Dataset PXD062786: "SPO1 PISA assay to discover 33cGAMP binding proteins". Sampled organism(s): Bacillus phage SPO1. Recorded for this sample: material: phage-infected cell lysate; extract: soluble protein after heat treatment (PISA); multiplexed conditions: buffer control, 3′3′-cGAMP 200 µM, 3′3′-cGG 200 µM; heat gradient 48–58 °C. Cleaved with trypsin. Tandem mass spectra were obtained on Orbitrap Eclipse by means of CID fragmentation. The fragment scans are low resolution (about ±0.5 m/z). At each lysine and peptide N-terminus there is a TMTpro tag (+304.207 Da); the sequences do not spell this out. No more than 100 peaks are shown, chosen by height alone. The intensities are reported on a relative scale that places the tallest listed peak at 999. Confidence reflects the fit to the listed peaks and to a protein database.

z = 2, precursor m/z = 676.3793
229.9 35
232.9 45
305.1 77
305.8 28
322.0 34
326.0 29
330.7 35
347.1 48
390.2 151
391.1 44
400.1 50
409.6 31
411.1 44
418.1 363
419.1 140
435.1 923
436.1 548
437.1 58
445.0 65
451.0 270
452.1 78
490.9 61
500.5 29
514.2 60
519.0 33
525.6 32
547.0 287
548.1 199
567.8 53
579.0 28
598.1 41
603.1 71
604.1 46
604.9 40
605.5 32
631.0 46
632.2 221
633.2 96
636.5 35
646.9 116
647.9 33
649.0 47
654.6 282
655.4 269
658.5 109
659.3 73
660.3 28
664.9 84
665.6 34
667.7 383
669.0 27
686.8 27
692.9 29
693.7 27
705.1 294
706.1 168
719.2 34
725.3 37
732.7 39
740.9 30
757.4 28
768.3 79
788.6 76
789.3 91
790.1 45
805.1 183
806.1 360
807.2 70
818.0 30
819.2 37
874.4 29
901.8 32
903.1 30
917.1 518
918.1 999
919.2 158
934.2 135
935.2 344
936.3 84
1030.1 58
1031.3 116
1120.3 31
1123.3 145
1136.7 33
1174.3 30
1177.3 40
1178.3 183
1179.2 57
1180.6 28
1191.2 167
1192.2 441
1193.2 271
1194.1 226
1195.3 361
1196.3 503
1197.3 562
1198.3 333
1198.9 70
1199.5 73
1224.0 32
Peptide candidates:
* IEGTPDLFR	strong
Modifications: only the fixed ones; Molecular formula: C55[13C]7H99N13[15N]2O18; Monoisotopic mass: 1350.7468 Da; Mass error: -2.0 ppm; Bond coverage: 6 of 8; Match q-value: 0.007
Peak labels: y2+ 322.0; y3+ 435.1; y7+ 805.1; y8+ 934.2; b1+ 418.1; b2+ 547.0; b4+ 705.1; b6+ 917.1; b8+ 1177.3; a1+ 390.2; a2+ 519.0; b1+ M+1 419.1; b4+ M+1 706.1